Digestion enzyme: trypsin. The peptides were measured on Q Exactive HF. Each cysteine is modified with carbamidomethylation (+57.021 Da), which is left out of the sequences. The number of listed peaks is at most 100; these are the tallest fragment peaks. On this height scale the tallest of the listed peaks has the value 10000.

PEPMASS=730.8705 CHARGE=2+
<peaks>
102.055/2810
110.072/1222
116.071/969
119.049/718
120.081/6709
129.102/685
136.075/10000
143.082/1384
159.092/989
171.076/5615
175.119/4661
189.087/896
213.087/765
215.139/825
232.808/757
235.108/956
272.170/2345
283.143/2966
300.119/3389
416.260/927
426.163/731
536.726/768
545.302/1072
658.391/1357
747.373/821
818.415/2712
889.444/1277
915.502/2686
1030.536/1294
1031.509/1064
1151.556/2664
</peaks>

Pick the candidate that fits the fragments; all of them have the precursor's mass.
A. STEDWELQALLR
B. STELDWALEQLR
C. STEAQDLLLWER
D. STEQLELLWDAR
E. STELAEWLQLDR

Option: B; peptide: STELDWALEQLR.

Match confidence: near certain, 99%
Fragment matches: 102.06 = immonium E, 159.09 = immonium W, 171.08 = b2-H2O, 175.12 = y1, 189.09 = b2, 300.12 = b3-H2O, 416.26 = y3, 545.30 = y4, 658.39 = y5, 915.50 = y7, 1030.54 = y8